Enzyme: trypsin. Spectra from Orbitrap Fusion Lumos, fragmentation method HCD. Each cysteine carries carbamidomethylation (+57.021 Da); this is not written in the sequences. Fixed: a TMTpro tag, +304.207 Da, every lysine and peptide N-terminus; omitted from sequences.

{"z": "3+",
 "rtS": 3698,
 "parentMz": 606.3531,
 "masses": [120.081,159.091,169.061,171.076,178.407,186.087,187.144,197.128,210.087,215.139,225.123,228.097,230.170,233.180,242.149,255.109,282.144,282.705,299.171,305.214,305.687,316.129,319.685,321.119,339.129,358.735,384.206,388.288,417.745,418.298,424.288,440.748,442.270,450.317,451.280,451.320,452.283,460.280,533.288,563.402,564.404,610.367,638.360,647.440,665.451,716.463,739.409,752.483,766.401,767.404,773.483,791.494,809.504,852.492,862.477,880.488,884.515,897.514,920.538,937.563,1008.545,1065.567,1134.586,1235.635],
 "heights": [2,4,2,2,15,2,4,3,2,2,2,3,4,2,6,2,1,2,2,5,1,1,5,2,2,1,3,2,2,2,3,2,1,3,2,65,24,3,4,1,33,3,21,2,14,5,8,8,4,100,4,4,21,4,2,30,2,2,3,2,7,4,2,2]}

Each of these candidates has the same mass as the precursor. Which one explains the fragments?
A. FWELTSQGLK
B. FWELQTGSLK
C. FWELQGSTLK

The peptide is FWELQGSTLK (C). In terms of matched b and y ions, the counts are 8 for A, 10 for B and 13 for C.

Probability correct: 99%
Assigned peaks:
* 767.404 = b3
* 451.320 = y1
* 564.404 = y2
* 880.488 = b4
* 452.283 = b1
* 809.504 = y5
* 638.360 = b2
* 665.451 = y3
* 739.409 = a3
* 752.483 = y4
* 1008.545 = b5
* 242.149 = int. LQ
* 305.214 = cleaved tag
* 187.144 = int. TL-CO
* 852.492 = a4
* 791.494 = y5-H2O
* 1065.567 = b6
* 159.091 = imm(W)
* 610.367 = a2
* 197.128 = int. TL-H2O
* 460.280 = y6-H2O++
* 424.288 = a1
* 920.538 = y6-NH3
* 120.081 = imm(F)
* 937.563 = y6
* 862.477 = b4-H2O
* 186.087 = int. QG
* 282.705 = y2++
* 299.171 = int. LQG
* 1235.635 = b8-H2O
* 647.440 = y3-H2O
* 1134.586 = b7-H2O
* 215.139 = int. TL
* 316.129 = int. WE